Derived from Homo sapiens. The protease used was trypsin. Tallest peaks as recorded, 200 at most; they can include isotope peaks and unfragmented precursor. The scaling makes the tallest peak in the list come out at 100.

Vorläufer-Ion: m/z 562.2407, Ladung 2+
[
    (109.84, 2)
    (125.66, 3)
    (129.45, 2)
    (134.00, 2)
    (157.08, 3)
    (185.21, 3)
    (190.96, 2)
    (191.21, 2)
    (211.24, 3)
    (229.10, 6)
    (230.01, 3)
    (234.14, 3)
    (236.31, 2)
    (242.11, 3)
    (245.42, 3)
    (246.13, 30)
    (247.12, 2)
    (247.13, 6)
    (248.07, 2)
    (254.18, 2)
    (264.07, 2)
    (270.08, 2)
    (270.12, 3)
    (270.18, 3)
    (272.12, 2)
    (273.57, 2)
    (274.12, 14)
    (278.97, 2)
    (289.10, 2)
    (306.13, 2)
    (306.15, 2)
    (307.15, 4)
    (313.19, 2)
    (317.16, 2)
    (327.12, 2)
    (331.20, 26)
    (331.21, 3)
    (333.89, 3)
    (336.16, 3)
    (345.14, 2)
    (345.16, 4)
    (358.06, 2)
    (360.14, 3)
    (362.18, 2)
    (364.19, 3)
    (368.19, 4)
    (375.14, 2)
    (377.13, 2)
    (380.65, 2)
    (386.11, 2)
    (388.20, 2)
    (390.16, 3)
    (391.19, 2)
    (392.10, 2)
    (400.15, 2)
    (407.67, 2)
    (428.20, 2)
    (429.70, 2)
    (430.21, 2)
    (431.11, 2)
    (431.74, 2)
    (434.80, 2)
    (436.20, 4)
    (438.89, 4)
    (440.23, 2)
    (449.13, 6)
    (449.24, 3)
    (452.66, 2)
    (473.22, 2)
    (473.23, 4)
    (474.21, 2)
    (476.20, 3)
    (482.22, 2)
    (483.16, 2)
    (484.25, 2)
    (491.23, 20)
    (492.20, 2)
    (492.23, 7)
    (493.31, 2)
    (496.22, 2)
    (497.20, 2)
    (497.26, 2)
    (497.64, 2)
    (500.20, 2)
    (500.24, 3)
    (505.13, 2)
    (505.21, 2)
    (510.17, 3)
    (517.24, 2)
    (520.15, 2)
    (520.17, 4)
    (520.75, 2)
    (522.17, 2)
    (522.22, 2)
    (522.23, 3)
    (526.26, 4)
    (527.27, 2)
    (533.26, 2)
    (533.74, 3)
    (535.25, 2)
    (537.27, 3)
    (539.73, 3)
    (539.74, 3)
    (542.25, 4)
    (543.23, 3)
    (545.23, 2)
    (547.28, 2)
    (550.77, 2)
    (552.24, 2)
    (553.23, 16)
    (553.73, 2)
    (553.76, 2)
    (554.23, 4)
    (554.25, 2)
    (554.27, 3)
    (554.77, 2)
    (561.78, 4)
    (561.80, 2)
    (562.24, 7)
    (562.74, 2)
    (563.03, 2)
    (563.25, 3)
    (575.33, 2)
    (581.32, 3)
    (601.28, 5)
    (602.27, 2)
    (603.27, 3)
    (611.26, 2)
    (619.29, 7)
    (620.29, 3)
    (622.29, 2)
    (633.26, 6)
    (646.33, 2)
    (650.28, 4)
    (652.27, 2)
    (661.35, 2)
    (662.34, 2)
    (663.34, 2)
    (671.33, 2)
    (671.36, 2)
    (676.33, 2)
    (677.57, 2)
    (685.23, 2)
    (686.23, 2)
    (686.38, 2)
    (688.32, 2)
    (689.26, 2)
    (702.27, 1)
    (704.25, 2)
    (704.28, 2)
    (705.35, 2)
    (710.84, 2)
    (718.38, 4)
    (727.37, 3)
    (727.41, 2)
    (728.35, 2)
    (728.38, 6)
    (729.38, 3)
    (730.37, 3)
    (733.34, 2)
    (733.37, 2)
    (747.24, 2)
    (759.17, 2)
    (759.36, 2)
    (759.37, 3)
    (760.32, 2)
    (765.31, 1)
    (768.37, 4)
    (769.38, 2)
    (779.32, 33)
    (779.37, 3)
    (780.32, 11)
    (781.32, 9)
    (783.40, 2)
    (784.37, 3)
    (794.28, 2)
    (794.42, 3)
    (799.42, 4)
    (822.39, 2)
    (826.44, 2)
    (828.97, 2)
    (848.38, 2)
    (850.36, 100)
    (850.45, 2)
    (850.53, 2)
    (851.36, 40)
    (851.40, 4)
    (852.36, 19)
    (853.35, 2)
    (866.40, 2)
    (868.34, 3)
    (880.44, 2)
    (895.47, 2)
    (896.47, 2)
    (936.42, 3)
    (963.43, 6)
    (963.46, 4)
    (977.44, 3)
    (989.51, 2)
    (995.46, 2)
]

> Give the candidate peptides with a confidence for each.
C[Carbamidomethyl]IAC[Carbamidomethyl]QC[Carbamidomethyl]PSK
Assignment confidence: confident, 99%

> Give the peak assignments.
234.14 y2+, 246.13 a2+, 247.13 a2+ isotope, 274.12 b2+, 313.19 y3-H2O+, 317.16 a3+, 331.20 y3+, 345.16 b3+, 390.16 y6++, 449.13 C[Carbamidomethyl]QC[Carbamidomethyl] internal, 473.22 y4-H2O+, 474.21 y4-NH3+, 482.22 y8++, 491.23 y4+, 492.23 y4+ isotope, 520.17 AC[Carbamidomethyl]QC[Carbamidomethyl] internal, 553.23 prec-H2O++, 553.73 prec-H2O++ isotope, 601.28 y5-H2O+, 602.27 y5-NH3+, 619.29 y5+, 633.26 b5+, 779.32 y6+, 780.32 y6+ isotope, 850.36 y7+, 851.36 y7+ isotope, 852.36 y7+ 2nd isotope, 963.43 y8+

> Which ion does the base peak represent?
Assignment for m/z 850.36: y7+, i.e. the last 7 residues (ACQCPSK), charge 1+.